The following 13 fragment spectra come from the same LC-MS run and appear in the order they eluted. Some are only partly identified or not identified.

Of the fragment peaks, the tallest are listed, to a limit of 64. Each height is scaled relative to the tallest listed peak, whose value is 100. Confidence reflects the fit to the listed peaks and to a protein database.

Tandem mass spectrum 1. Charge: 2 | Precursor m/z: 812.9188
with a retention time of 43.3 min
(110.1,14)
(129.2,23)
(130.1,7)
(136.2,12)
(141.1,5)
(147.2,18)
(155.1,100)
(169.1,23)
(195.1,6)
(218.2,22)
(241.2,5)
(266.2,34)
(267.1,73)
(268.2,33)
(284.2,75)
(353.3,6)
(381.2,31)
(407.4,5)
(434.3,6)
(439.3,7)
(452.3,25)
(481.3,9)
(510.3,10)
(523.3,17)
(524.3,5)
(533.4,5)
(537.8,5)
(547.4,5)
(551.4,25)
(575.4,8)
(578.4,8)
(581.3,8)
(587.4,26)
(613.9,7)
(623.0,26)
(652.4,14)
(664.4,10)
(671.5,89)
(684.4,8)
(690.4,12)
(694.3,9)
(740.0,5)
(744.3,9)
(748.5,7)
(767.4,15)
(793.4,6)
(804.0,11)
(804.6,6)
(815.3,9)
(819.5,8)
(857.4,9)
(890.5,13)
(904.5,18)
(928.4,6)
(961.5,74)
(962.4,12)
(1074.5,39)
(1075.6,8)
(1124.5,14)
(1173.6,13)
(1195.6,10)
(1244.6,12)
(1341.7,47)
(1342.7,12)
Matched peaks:
y1 +K	147.2
y2 +A	218.2
y5 +AAY	523.3
y6 +E	652.4
y7 +D	767.4
y8 +H	904.5
y9 +G	961.5
y9^2	481.3
y10 +L	1074.5
y10^2	537.8
y13 +PAV	1341.7
y13^2	671.5
b2 +[+26.0157]-EK	284.2
b5 +PAV	551.4
b6 +L	664.4
b14^2	740.0
y1-H2O	129.2
b2-H2O	266.2
b2-NH3	267.1
b5-H2O	533.4
a3	353.3
y3 or b3	381.2
y4 or b4	452.3
y11^2 or b11^2	587.4
y12^2 or b12^2	623.0
y11 or b11	1173.6
y12 or b12	1244.6
precursor-H2O^2	804.0
immonium H	110.1
immonium Y	136.2
y5 isotope	524.3
y9 isotope	962.4
y10 isotope	1075.6
y13 isotope	1342.7
Peptide: [+26.0157]-EKPAVLGHDEAAYAK
How sure: fair, 65%
Runners-up: anything else, speculative, 35%

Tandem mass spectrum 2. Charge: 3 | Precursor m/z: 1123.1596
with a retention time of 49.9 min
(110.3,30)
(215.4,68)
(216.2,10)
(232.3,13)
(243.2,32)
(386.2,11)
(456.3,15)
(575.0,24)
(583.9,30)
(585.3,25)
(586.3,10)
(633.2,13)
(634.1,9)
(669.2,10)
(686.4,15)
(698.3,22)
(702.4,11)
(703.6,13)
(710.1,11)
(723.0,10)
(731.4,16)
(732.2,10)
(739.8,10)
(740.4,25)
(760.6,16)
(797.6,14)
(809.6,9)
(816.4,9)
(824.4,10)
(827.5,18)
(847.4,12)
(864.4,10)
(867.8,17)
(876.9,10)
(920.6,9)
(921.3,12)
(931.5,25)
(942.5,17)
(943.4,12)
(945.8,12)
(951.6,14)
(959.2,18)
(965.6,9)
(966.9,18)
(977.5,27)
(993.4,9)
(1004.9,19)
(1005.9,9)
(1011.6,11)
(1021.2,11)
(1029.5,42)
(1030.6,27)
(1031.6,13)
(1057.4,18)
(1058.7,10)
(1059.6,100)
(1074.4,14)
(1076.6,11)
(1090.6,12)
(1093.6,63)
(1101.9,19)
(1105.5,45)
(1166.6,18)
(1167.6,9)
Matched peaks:
y2 +GR	232.3
y4 +SH	456.3
y5 +E	585.3
y6 +I	698.3
y7 +E	827.5
y8 +D	942.5
y9 +S	1029.5
y10 +H	1166.6
y10^2	583.9
y15^2	797.6
b2 +EI	243.2
b6	686.4
b8 +SM[+15.9949]	920.6
b9 +H	1057.4
a2	215.4
immonium H	110.3
y5 isotope	586.3
y8 isotope	943.4
y9 isotope	1030.6
y10 isotope	1167.6
Peptide: EILNTDSM[+15.9949]HYHGSNTGN[+0.9840]GGVVHSDEIESHGR selected as M+1
How sure: fair, 75%
Runners-up: EILN[+0.9840]TDSM[+15.9949]HYHGSNTGNGGVVHSDEIESHGR selected as M+1, speculative, 10%; EILNTDSM[+15.9949]HYHGSN[+0.9840]TGNGGVVHSDEIESHGR selected as M+1, speculative, 5%

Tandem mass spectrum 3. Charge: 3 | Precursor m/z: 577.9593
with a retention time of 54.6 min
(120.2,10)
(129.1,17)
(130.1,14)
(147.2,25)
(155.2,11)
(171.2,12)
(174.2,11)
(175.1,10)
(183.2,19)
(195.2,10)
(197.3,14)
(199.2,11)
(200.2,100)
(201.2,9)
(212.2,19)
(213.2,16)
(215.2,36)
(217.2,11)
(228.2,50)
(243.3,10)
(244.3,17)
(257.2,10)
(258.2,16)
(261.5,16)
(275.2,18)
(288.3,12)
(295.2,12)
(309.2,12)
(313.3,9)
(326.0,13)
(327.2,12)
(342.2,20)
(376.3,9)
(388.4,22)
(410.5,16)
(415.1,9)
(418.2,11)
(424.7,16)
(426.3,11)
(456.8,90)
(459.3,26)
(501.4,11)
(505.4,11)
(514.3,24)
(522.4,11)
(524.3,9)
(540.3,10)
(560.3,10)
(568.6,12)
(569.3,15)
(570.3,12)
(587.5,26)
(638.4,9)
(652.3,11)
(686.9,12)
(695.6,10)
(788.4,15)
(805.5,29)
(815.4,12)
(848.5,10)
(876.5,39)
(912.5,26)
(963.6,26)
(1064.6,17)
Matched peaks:
y1 +K	147.2
y2 +Q	275.2
y3 +L	388.4
y4 +A	459.3
y5 +Q	587.5
y6 +W[+31.9898]	805.5
y7 +A	876.5
y8 +S	963.6
y9 +T	1064.6
b2 +NI	228.2
b3 +N	342.2
b5 +PT	540.3
y1-H2O	129.1
y2-H2O	257.2
y2-NH3	258.2
y6-NH3	788.4
a2	200.2
Peptide: NINPTQTSAW[+31.9898]QALQK
How sure: good, 90%
Monoisotopic mass: 1730.8588 Da
Stretches of unproven order: N1-I2, P4-T5

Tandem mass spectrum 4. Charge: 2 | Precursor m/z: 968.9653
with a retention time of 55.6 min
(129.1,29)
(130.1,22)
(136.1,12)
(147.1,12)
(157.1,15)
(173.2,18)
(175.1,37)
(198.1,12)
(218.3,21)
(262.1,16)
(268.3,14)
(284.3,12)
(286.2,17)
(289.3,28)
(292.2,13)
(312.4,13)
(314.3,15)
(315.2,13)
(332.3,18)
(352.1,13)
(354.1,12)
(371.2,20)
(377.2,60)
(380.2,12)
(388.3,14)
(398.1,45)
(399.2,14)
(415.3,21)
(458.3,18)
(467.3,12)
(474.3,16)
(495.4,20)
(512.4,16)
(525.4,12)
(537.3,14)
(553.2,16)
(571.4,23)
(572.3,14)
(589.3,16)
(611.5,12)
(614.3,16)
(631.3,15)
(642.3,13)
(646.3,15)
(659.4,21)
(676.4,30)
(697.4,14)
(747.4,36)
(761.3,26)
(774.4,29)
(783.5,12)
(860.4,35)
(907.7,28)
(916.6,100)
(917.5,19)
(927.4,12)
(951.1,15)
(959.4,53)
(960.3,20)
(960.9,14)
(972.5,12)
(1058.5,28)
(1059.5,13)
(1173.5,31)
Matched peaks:
y1 +R	175.1
y3 +AM	377.2
y5 +PD	589.3
y6 +S	676.4
y7 +A	747.4
y8 +I	860.4
y9 +V	959.4
y10 +V	1058.5
y11 +D	1173.5
y14^2 +MNF	783.5
y1-H2O	157.1
b3-H2O	354.1
y9 isotope	960.3
y10 isotope	1059.5
Peptide: K[+57.0215]GEMNFDVVIASPDAMR
How sure: speculative, 35%
Runners-up: KGE[+57.0215]MNFDVVIASPDAMR, speculative, 15%; KGEM[+57.0215]NFDVVIASPDAMR, speculative, 15%; anything else, speculative, 35%

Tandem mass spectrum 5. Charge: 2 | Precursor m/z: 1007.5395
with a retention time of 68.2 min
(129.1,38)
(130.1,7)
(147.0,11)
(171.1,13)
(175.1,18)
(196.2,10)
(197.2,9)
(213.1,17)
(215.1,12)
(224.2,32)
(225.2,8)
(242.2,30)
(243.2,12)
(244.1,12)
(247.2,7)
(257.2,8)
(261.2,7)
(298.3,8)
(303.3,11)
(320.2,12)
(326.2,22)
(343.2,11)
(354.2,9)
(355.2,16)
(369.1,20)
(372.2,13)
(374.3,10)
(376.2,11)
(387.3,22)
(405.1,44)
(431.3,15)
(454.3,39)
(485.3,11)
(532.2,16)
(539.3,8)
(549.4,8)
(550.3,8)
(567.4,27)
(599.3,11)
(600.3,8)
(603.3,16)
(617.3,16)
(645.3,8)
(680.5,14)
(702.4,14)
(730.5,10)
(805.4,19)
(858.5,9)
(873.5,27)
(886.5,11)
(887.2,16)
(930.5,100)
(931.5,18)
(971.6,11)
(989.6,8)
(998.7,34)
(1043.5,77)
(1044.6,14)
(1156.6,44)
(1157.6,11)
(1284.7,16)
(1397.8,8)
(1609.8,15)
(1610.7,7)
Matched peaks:
y1 +R	175.1
y3 +GA	303.3
y4 +A	374.3
y5 +G	431.3
y6 +T	532.2
y7 +A	603.3
y8 +V	702.4
y10 +GN	873.5
y11 +G	930.5
y12 +I	1043.5
y13 +I	1156.6
y14 +Q	1284.7
y15 +L	1397.8
y17 +PD	1609.8
y17^2	805.4
y18^2 +Y	887.2
b2 +[+42.0106]-AK	242.2
b3 +Y	405.1
b5 +PD	617.3
b6 +L	730.5
b7 +Q	858.5
b8 +I	971.6
b2-H2O	224.2
b3-H2O	387.3
b4-NH3	485.3
b5-H2O	599.3
precursor-H2O^2	998.7
y11 isotope	931.5
y12 isotope	1044.6
y13 isotope	1157.6
y17 isotope	1610.7
Peptide: [+42.0106]-AKYPDLQIIGGNVATGAGAR
How sure: good, 85%
Runners-up: anything else, speculative, 15%
Monoisotopic mass: 2013.0643 Da
Stretches of unproven order: A1-K2, P4-D5, G11-N12, G18-A19

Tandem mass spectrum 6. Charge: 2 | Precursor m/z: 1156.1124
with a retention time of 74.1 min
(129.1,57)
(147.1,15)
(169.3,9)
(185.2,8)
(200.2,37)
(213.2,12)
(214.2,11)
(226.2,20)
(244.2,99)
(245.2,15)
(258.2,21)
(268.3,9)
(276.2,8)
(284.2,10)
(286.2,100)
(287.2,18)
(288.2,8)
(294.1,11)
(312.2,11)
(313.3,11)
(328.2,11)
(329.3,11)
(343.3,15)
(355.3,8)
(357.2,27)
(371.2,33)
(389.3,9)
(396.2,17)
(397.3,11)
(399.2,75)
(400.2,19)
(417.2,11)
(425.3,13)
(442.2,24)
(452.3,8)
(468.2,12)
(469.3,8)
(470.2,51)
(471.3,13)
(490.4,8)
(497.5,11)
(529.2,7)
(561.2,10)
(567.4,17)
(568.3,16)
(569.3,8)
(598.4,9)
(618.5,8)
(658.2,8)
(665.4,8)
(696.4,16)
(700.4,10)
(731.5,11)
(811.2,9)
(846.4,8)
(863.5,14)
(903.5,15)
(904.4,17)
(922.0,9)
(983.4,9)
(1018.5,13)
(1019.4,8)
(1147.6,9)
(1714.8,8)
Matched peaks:
y1 +K	147.1
y2 +P	244.2
y3 +V	343.3
y4 +F	490.4
y5 +Q	618.5
y6 +I	731.5
y7 +D	846.4
y8 +G	903.5
y9 +N[+0.9840]	1018.5
b3 +ADV	286.2
b4 +L	399.2
b5 +A	470.2
b6 +K	598.4
y1-H2O	129.1
y2-H2O	226.2
b3-H2O	268.3
b5-H2O	452.3
a3	258.2
a4	371.2
a5	442.2
b4 isotope	400.2
b5 isotope	471.3
y9 isotope	1019.4
Peptide: ADVLAKPAVEAVEN[+0.9840]GDIQFVPK
How sure: firm, 98%
Monoisotopic mass: 2310.2107 Da
Stretches of unproven order: A1-V3, P7-E13

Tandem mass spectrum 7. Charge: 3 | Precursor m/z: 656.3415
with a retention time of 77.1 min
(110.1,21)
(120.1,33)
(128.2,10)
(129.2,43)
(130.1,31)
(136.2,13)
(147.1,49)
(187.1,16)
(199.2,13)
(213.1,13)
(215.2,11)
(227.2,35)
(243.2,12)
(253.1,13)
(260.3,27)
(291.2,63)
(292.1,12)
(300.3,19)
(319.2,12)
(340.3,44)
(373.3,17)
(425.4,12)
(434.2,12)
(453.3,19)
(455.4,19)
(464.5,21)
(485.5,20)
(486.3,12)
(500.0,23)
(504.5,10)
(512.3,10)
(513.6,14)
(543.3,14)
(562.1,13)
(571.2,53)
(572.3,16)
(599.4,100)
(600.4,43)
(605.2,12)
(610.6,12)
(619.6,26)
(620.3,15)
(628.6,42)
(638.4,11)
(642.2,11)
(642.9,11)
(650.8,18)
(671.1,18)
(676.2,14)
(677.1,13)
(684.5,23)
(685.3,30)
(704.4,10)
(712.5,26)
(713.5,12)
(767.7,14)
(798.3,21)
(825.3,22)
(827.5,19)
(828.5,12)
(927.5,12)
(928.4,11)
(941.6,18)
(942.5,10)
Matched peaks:
y1 +K	147.1
y2 +L	260.3
y3 +L	373.3
y3^2	187.1
y5 +PE	599.4
y5^2	300.3
y6 +L	712.5
y7 +D	827.5
y8 +N	941.6
y13^2	767.7
y14^2 +D	825.3
b2 +[+26.0157]-EY	319.2
b3 +D	434.2
b4 +H	571.2
b7 +IKD	927.5
b7^2	464.5
b10^2 +VND	628.6
b11^2 +L	685.3
b13^2 +PE	798.3
y1-H2O	129.2
y2-NH3	243.2
a2	291.2
a4	543.3
immonium H	110.1
immonium Y	136.2
b4 isotope	572.3
y5 isotope	600.4
y6 isotope	713.5
y7 isotope	828.5
y8 isotope	942.5
Peptide: [+26.0157]-EYDHIKDVNDLPELLK
How sure: good, 85%
Runners-up: anything else, speculative, 15%
Monoisotopic mass: 1966.0048 Da
Stretches of unproven order: E1-Y2, I5-D7, P12-E13

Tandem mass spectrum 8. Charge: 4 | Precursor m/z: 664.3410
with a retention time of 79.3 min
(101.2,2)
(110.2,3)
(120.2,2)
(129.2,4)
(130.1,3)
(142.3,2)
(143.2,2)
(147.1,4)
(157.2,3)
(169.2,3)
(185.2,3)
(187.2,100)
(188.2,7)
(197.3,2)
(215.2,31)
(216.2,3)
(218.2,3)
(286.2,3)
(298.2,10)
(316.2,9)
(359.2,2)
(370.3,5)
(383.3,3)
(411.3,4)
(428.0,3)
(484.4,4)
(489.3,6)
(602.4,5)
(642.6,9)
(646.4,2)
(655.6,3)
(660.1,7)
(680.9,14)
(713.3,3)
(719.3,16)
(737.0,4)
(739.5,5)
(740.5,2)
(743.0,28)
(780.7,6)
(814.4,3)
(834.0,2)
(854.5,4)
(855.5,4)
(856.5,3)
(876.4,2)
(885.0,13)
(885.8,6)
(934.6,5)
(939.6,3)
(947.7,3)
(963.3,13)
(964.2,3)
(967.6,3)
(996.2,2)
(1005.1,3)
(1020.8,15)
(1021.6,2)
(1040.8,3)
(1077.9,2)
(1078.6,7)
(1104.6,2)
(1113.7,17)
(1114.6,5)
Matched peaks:
y1 +K	147.1
y2 +A	218.2
y5 +GTI	489.3
y6 +L	602.4
y7 +H	739.5
y8 +D	854.5
y9 +I	967.6
y16^2	885.0
y17^2 +V	934.6
y18^2 +G	963.3
y18^3	642.6
y19^2 +N[+0.9840]	1020.8
y19^3	680.9
y20^3 +D	719.3
y21^2 +A	1113.7
y21^3	743.0
b2 +TL	215.2
b3 +T	316.2
b3-H2O	298.2
b4-H2O	411.3
a2	187.2
immonium H	110.2
y7 isotope	740.5
Peptide: TLTIADN[+0.9840]GVGMNRDEVIDHLGTIAK
How sure: firm, 98%
Monoisotopic mass: 2653.3381 Da
Stretches of unproven order: T1-L2, G10-V16, G21-I23

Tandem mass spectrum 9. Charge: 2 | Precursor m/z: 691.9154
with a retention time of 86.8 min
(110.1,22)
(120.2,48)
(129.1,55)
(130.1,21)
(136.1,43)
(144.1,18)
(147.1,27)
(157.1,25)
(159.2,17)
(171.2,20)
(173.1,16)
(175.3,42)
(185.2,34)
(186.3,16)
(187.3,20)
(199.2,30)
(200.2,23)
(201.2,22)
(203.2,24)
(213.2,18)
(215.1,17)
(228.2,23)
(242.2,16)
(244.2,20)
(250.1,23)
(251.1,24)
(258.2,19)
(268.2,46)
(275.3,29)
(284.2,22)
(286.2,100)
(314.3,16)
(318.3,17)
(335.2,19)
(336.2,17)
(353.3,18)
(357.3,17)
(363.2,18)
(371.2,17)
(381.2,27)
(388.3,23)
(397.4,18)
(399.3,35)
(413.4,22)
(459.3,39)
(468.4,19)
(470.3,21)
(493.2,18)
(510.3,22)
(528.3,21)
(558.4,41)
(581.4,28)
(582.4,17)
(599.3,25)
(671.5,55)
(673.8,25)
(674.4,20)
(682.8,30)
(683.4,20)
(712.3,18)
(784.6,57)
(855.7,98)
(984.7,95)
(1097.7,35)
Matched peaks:
y1 +K	147.1
y2 +K	275.3
y3 +L	388.3
y4 +A	459.3
y5 +V	558.4
y6 +L	671.5
y7 +L	784.6
y8 +A	855.7
y9 +E	984.7
y10 +L	1097.7
b2 +[+42.0106]-EN	286.2
b3 +L	399.3
b4 +E	528.3
b5 +A	599.3
b6 +L	712.3
y1-H2O	129.1
b2-H2O	268.2
b3-H2O	381.2
b4-H2O	510.3
b5-H2O	581.4
a1	144.1
a3	371.2
a2 or y2-NH3	258.2
precursor-H2O^2	682.8
Peptide: [+42.0106]-ENLEALLVALKK
How sure: fair, 80%
Runners-up: anything else, speculative, 20%

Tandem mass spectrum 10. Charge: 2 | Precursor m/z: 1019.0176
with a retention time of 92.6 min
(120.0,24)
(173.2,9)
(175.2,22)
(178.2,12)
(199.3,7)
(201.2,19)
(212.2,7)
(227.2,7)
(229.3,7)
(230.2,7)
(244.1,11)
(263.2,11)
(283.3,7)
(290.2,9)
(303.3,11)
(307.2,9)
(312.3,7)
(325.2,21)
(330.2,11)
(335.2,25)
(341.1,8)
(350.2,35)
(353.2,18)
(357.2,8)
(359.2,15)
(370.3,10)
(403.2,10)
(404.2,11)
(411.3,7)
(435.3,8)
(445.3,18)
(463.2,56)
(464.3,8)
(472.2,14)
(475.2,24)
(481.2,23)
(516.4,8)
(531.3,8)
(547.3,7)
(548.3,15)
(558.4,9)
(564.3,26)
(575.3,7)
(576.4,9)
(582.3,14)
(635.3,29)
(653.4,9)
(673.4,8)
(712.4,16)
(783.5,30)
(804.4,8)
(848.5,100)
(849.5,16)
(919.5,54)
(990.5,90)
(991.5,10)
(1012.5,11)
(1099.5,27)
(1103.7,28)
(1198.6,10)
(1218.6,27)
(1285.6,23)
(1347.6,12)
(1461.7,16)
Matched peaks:
y1 +R	175.2
y2 +D	290.2
y3 +L	403.2
y4 +L	516.4
y6 +PV	712.4
y7 +A	783.5
y9 +ND	1012.5
y10 +S	1099.5
y11 +V	1198.6
y12 +S	1285.6
b2 +[+42.0106]-YF	353.2
b3 +Q	481.2
b4 +T	582.3
b5 +A	653.4
b2-H2O	335.2
b3-H2O	463.2
b4-H2O	564.3
b5-H2O	635.3
a1	178.2
a2	325.2
immonium F	120.0
Peptide: [+42.0106]-YFQTAVSVSNDAPVLLDR
How sure: good, 85%
Runners-up: LSFDINEDIAAPYIATGAR, speculative, 5%
Monoisotopic mass: 2036.0215 Da
Stretches of unproven order: Y1-F2, N10-D11, P13-V14

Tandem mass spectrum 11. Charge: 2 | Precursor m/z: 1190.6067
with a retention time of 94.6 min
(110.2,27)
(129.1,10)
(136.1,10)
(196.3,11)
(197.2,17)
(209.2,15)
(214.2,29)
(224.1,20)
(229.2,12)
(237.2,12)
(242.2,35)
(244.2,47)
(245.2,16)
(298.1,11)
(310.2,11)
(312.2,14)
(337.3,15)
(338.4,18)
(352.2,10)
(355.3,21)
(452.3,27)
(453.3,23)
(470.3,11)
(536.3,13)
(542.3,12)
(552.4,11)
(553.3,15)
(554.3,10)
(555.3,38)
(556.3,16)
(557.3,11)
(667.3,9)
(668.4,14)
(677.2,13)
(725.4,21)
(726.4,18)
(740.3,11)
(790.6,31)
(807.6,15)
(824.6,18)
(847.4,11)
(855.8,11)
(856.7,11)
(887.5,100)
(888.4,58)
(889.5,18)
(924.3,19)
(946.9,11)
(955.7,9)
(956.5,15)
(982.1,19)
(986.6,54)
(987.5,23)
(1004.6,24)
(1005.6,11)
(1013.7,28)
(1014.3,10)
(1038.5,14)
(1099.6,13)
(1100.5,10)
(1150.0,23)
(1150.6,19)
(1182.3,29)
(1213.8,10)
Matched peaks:
y5	677.2
y7 +PL	887.5
y8 +V	986.6
y9 +I	1099.6
y17^2	1013.7
b2 +QL	242.2
b3 +I	355.3
b4 +N[+0.9840]	470.3
b7 +TVH	807.6
b2-H2O	224.1
b3-H2O	337.3
b4-H2O	452.3
b5-H2O	553.3
b9-NH3	1004.6
b10-H2O	1150.6
a2	214.2
y6 or b7-NH3	790.6
immonium H	110.2
y7 isotope	888.4
y8 isotope	987.5
b9-NH3 isotope	1005.6
y9 isotope	1100.5
Peptide: QLIN[+0.9840]TVHVDM[+15.9949]LIVPLRDEEE
How sure: good, 95%
Monoisotopic mass: 2379.1992 Da
Stretches of unproven order: Q1-L2, T5-H7, V8-L11, P14-L15, R16-E20

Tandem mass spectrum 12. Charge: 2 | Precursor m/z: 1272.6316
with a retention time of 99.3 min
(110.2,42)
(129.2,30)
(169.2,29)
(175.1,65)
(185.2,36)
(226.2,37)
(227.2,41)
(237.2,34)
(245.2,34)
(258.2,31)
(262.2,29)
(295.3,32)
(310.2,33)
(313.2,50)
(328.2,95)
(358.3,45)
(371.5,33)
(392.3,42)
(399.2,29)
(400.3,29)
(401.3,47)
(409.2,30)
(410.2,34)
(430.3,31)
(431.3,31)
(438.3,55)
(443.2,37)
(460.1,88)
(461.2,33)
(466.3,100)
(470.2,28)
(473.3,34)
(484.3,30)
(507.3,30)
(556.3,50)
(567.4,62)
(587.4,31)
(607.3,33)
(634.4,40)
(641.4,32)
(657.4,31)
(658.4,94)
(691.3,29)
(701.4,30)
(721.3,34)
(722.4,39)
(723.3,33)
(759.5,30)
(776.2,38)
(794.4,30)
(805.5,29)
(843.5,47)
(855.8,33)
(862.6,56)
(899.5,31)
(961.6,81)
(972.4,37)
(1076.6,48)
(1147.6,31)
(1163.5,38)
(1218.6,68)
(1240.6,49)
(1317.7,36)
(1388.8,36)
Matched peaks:
y1 +R	175.1
y3 +II	401.3
y5 +PC[+57.0215]	658.4
y6 +F	805.5
y7 +G	862.6
y8 +V	961.6
y9 +D	1076.6
y10 +A	1147.6
y11 +A	1218.6
y12 +V	1317.7
y13 +A	1388.8
b3 +SGI	258.2
b5 +AH	466.3
b6 +T	567.4
b8 +M[+15.9949]E	843.5
b9 +E	972.4
a5	438.3
immonium H	110.2
Peptide: SGIAHTM[+15.9949]EEALAVAADVGFPC[+57.0215]IIR
How sure: firm, 99%
Monoisotopic mass: 2543.2512 Da
Stretches of unproven order: S1-I3, A4-H5, M7-E8, A10-L11, P20-C21

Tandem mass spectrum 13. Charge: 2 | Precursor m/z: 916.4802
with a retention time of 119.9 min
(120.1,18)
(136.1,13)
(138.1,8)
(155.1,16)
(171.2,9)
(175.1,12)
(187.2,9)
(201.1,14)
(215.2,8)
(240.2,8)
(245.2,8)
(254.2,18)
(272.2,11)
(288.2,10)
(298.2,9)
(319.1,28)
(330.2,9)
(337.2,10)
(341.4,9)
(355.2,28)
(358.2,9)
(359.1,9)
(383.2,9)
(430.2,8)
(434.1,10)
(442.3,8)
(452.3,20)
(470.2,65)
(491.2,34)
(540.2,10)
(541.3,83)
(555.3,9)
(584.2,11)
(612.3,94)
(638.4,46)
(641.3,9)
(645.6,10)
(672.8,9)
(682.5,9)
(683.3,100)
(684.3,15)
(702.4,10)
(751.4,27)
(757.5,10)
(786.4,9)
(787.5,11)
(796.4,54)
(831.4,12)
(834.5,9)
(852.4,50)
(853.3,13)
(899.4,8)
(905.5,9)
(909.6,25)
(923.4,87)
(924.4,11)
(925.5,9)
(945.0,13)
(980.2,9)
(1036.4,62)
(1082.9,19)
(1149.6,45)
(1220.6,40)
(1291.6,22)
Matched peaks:
y1 +R	175.1
y3 +SG	319.1
y4 +D	434.1
y5 +G	491.2
y6 +F	638.4
y7 +L	751.4
y8 +T	852.4
y9 +A	923.4
y10 +L	1036.4
y11 +L	1149.6
y12 +A	1220.6
y13 +A	1291.6
b2 +[+26.0157]-AG	155.1
b3 +V	254.2
b4 +T	355.2
b5 +D	470.2
b6 +A	541.3
b7 +A	612.3
b8 +A	683.3
b9 +L	796.4
b10 +L	909.6
y9-H2O	905.5
b4-H2O	337.2
b5-H2O	452.3
a5	442.3
a7	584.2
immonium F	120.1
b8 isotope	684.3
y8 isotope	853.3
y9 isotope	924.4
Peptide: [+26.0157]-AGVTDAAALLATLFGDSGR
How sure: good, 90%
Monoisotopic mass: 1830.9476 Da
Stretches of unproven order: A1-G2, S17-G18

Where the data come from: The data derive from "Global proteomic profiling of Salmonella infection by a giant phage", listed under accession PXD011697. Experimental condition: organism: Salmonella enterica serovar Typhimurium; material: cells; medium: M9CA medium with glucose. Proteins were proteolysed with trypsin. The peptides were measured on Orbitrap Fusion Lumos. Expect fragment mass errors of up to 0.5 m/z.